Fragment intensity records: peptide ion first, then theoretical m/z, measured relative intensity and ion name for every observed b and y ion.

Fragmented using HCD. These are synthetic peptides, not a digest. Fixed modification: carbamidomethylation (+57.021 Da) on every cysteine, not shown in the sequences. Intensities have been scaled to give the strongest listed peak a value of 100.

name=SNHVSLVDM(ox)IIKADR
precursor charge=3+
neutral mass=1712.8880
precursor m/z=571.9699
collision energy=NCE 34
m/e	Int.	ion
175.12	75	y1
181.10	6	y3^2
245.14	5	y4^2
290.15	6	y2
301.68	9	y5^2
339.14	68	b3
358.23	4	y6^2
361.18	40	y3
426.71	7	b8^2
431.74	22	y7^2
438.21	28	b4
489.28	100	y4
525.24	12	b5
538.79	20	y9^2
595.33	18	y10^2
602.36	88	y5
638.33	21	b6
638.85	53	y11^2
688.38	25	y12^2
715.45	32	y6
737.39	13	b7
756.91	5	y13^2
852.42	18	b8
862.48	7	y7
977.51	19	y8
1076.58	5	y9
1276.69	5	y11

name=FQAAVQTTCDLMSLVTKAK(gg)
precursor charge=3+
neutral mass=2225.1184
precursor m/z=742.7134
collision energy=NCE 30
m/e	Int.	ion
261.16	29	y1
276.13	74	b2
332.19	32	y2
347.17	39	b3
418.21	26	b4
430.76	6	y7^2
460.29	27	y3
496.28	9	y8^2
517.28	36	b5
561.34	99	y4
645.34	15	b6
660.40	100	y5
746.38	8	b7
773.49	46	y6
847.43	19	b8
855.43	17	y14^2
860.52	98	y7
904.97	9	y15^2
940.48	11	y16^2
976.00	11	y17^2
991.56	38	y8
1122.49	39	b10
1235.57	14	b11
1379.70	11	y11

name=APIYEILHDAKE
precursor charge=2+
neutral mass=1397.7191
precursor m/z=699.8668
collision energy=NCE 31
m/e	Int.	ion
148.06	5	y1
169.10	99	b2
276.16	35	y2
282.18	55	b3
347.19	37	y3
445.24	21	b4
462.22	25	y4
526.77	13	b9^2
559.28	15	y9^2
562.29	5	b10^2
574.29	26	b5
599.28	53	y5
615.82	13	y10^2
626.34	19	b11^2
664.35	92	y11^2
687.37	19	b6
712.36	45	y6
800.46	7	b7
825.45	36	y7
937.51	11	b8
954.49	50	y8
1052.54	30	b9
1117.55	100	y9
1123.58	19	b10
1230.64	36	y10
1251.67	2	b11
1327.69	3	y11

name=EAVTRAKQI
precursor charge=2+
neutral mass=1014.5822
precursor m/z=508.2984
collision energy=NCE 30
m/e	Int.	ion
132.10	7	y1
201.09	46	b2
260.16	27	y2
300.16	8	b3
408.26	22	y7^2
442.75	100	b8^2
443.78	29	y8^2
459.29	8	y4
615.39	10	y5
716.44	51	y6
756.44	90	b7
815.51	49	y7
886.55	10	y8

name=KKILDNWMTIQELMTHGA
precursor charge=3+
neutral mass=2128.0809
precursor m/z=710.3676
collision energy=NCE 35
m/e	Int.	ion
129.10	50	b2^2
147.08	6	y2
242.19	2	b4^2
257.20	13	b2
258.62	1	y5^2
284.14	100	y3
315.16	3	y6^2
370.28	12	b3
385.18	60	y4
443.71	4	y8^2
449.76	8	b7^2
483.37	12	b4
515.28	9	b8^2
516.22	45	y5
565.80	10	b9^2
622.35	4	b10^2
629.31	40	y6
686.38	5	b11^2
712.44	11	b6
750.90	3	b12^2
758.35	35	y7
886.41	29	y8
898.51	17	b7
999.49	14	y9
1029.56	9	b8
1100.54	16	y10
1130.60	13	b9
1231.58	3	y11
1243.69	4	b10

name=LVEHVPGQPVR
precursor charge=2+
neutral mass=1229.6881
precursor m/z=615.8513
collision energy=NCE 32
m/e	Int.	ion
175.12	7	y1
213.16	5	b2
371.24	3	y3
445.25	6	y8^2
479.26	22	b4
509.78	5	y9^2
556.32	2	y5
559.31	3	y10^2
578.33	18	b5
653.37	100	y6
752.44	18	y7
860.46	1	b8
889.50	7	y8
1018.54	7	y9

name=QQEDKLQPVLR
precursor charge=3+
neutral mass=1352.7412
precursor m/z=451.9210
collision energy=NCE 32
m/e	Int.	ion
175.12	13	y1
242.67	14	y4^2
288.20	10	y2
387.27	9	y3
427.28	3	y7^2
484.32	100	y4
484.80	3	y8^2
549.32	2	y9^2
612.38	13	y5
725.47	6	y6
742.37	2	b6

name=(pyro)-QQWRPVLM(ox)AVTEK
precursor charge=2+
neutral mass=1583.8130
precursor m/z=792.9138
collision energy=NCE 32
m/e	Int.	ion
147.11	62	y1
240.10	4	b2
276.16	41	y2
377.20	100	y3
389.70	8	b6^2
426.18	6	b3
446.25	23	b7^2
476.27	17	y4
519.76	62	b8^2
547.31	14	y5
555.28	6	b9^2
580.33	2	y10^2
582.28	33	b4
655.34	14	b11^2
694.34	5	y6
778.40	37	b6
807.43	6	y7
891.48	52	b7
1003.55	14	y9
1038.52	30	b8
1109.56	37	b9
1208.62	33	b10
1309.67	14	b11
1438.71	16	b12

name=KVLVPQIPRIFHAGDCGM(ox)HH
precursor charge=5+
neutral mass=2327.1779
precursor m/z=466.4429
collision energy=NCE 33
m/e	Int.	ion
147.07	2	y2^2
156.08	100	y1
228.17	7	b2
249.10	2	y4^2
269.19	1	b5^2
293.14	11	y2
329.12	9	y5^2
341.25	19	b3
346.46	1	y9^3
386.63	3	y6^2
415.14	8	y7^2
440.17	3	y3
440.32	20	b4
450.66	10	y8^2
497.19	6	y4
516.34	2	b9^2
517.56	13	y13^3
519.19	3	y9^2
537.38	4	b5
555.26	5	y14^3
597.94	5	y15^3
630.29	29	y16^3
646.42	3	b11^2
657.22	5	y5
663.32	3	y17^3
665.43	5	b6
772.25	2	y6
775.84	8	y13^2
829.27	5	y7
832.38	4	y14^2
896.41	2	y15^2
900.31	4	y8
944.94	2	y16^2